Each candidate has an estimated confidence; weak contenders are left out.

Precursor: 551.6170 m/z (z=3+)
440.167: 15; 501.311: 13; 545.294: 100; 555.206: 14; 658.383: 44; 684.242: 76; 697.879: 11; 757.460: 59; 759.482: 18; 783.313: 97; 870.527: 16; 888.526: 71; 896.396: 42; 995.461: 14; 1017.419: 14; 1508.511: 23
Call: C(pam)HQDEVLVLPETAK
Estimated probability: 0.70
Competing matches: none close
Marked peaks: 545.294 = y5; 658.383 = y6; 757.460 = y7; 870.527 = y8; 440.167 = b3; 555.206 = b4; 684.242 = b5; 783.313 = b6; 896.396 = b7; 995.461 = b8

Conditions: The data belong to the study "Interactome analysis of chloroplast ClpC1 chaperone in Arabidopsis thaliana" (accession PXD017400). This one is from Arabidopsis thaliana. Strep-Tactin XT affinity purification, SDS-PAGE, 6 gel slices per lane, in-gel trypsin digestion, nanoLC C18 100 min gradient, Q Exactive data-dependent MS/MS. The protein sample was treated with trypsin for digestion. The instrument in this experiment was Q Exactive.